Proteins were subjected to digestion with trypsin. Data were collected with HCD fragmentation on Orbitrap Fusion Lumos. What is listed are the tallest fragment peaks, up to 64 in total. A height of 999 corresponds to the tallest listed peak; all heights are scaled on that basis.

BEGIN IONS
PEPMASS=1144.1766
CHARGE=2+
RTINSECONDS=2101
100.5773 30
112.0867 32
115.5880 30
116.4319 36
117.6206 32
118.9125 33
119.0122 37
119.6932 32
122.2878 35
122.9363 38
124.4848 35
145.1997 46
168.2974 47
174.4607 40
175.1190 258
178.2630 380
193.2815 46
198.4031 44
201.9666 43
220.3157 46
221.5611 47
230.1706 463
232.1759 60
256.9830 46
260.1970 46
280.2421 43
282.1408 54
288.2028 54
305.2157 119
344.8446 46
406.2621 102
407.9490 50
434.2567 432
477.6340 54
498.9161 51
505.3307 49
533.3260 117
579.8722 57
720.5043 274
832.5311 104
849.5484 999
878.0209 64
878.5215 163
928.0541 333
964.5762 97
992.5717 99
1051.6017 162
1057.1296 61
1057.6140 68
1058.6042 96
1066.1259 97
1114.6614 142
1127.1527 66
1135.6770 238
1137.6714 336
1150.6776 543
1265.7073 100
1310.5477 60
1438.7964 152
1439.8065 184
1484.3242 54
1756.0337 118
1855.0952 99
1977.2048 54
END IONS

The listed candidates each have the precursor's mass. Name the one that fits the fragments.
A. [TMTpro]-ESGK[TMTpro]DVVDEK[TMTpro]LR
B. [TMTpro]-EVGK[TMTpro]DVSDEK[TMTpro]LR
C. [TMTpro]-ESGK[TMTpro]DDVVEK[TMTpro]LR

B, which is [TMTpro]-EVGK[TMTpro]DVSDEK[TMTpro]LR. Matched b and y ions: 8 for A, 14 for B and 7 for C.

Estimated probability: 0.99
Interpreted peaks:
- imm. R-NH3, 112.09
- y1+, 175.12
- y2+, 288.20
- cleaved tag, 305.22
- a1+, 406.26
- b1+, 434.26
- a2+, 505.33
- b2+, 533.33
- y3+, 720.50
- y4-NH3+, 832.53
- y4+, 849.55
- y10++, 878.02
- y5+, 964.58
- y6+, 1051.60
- b11++, 1057.13
- b5+, 1137.67
- y7+, 1150.68
- y8+, 1265.71
- b8+, 1438.80
- b8+ isotope, 1439.81